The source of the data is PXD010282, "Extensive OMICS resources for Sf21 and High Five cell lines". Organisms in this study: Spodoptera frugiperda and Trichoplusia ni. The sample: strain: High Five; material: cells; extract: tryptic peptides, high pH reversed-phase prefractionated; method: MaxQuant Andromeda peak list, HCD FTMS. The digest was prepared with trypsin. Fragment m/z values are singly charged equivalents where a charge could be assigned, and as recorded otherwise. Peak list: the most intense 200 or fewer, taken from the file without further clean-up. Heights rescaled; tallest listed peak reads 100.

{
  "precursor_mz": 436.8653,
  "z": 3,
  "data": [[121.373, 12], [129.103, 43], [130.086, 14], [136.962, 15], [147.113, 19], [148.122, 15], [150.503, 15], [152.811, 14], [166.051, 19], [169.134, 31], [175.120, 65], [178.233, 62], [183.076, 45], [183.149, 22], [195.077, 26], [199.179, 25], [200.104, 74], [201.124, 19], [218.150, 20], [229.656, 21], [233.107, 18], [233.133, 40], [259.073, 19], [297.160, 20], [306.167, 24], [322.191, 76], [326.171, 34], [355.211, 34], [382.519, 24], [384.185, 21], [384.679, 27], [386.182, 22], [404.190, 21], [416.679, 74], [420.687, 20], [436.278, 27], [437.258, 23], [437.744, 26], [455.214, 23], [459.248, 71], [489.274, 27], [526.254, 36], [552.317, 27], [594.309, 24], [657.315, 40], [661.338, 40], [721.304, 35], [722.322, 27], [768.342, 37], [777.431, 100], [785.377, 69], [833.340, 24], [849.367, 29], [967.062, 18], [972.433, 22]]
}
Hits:
- AQM(ox)LQDM(ox)HFR [secure, 99%]
Mods: oxidation on M3 and oxidation on M7 | Elemental formula: C54H85N17O17S2 | Calculated monoisotopic mass: 1307.5751 Da | Mass error: -0.8 ppm | Bonds covered: 6 of 9 | Precursor neutral mass: 1307.574 Da | Residues whose order the peaks leave open: A1-Q2, M3-L4, D6-M7
Explained peaks:
y2	322.191
b2	200.104
y6-NH3^2	416.679
y3	459.248
y6-CH4SO	785.377
y1	175.120
b2-NH3	183.076
y5-CH4SO	657.315
y5	721.304
y6	849.367